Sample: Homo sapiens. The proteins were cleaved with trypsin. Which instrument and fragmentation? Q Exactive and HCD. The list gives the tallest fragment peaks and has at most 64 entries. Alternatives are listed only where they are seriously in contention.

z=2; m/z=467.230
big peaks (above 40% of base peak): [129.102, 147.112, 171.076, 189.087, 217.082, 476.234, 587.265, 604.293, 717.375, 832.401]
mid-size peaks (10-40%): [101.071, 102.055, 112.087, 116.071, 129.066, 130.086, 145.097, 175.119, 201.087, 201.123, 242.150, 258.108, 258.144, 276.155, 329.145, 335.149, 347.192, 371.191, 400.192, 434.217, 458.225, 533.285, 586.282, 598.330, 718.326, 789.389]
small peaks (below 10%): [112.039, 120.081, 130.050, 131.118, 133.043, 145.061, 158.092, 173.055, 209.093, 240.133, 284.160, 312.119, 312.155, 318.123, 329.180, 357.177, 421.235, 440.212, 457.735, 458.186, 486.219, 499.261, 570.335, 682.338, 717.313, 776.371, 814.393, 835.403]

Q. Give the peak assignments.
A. 147.112 is y1, 276.155 is y2, 347.192 is y3, 476.234 is y4, 604.293 is y5, 717.375 is y6, 832.401 is y7, 217.082 is b2, 458.225 is b4, 587.265 is b5, 129.102 is y1-H2O, 130.086 is y1-NH3, 258.144 is y2-H2O, 329.180 is y3-H2O, 586.282 is y5-H2O, 814.393 is y7-H2O, 312.155 is b3-H2O, 440.212 is b4-H2O, 189.087 is a2, 201.087 is internal EA, 242.150 is internal LQ, 258.108 is internal QE, 329.145 is internal QEA, 357.177 is internal DLQ, 371.191 is internal LQE, 458.186 is internal QEAE, 486.219 is internal DLQE, 101.071 is Imm-Q, 102.055 is Imm-E

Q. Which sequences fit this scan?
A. TDLQEAEK
How sure: almost certain, 99%
Alternatives: none

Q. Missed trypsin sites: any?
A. None.

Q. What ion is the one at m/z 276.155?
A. Peak at m/z 276.155, assigned y2: the last 2 residues (EK), charge 1+.

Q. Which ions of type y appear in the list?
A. y1, y2, y3, y4, y5, y6 and y7.